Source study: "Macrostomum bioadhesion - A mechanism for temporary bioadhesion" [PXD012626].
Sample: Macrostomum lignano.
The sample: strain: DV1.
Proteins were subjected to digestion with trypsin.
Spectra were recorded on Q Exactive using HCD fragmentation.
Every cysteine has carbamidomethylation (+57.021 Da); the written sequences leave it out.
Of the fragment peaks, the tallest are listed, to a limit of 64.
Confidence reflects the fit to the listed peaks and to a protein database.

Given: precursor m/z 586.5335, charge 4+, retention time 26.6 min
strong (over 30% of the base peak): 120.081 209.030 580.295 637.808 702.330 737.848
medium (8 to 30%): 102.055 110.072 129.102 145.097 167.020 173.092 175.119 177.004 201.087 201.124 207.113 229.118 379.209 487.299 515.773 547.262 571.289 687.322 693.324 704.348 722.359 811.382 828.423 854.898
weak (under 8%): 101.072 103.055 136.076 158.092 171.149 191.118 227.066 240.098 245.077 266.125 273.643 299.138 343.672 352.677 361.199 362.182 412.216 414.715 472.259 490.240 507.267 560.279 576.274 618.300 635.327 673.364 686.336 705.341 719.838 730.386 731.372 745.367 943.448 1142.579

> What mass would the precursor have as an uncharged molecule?
2342.105 Da, from (m/z − 1.00728) × 4.

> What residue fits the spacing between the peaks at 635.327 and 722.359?
The residue mass of serine (S) is 87.032, which matches the gap of 87.032.

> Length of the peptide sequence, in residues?
Its length is 21 residues.

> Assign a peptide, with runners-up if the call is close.
QLHQGASFAEDESGRNEAQIR (0.99)

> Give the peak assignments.
101.072 (a1), 102.055 (imm E), 110.072 (imm H), 120.081 (imm F), 158.092 (y1-NH3), 173.092 (int AE-CO), 175.119 (y1), 201.087 (int AE), 227.066 (int ED-H2O), 245.077 (int ED), 266.125 (int HQ), 273.643 (b5-H2O++), 352.677 (b7-H2O++), 361.199 (b3-H2O), 362.182 (b3-NH3), 379.209 (b3), 472.259 (y8++), 487.299 (y4), 490.240 (b4-NH3), 507.267 (b4), 515.773 (y9++), 547.262 (b5-NH3), 571.289 (y10-H2O++), 580.295 (y10++), 618.300 (b6-NH3), 635.327 (b6), 637.808 (y11++), 693.324 (y12-H2O++), 702.330 (y12++), 704.348 (b7-H2O), 722.359 (b7), 730.386 (y6), 737.848 (y13++), 811.382 (y14++), 854.898 (y15++)

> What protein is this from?
Troponin T, skeletal muscle (A0A1I8IF94), residues 699 to 719 (not unique: other genes encoding it, 4).

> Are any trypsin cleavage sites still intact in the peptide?
1, on the C-terminal side of R15.

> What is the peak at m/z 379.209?
The identity of the m/z 379.209 peak is b3: the first 3 residues (QLH), charge 1+.

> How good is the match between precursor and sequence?
The calculated value is m/z 586.5323, and the resulting error is +2.1 ppm.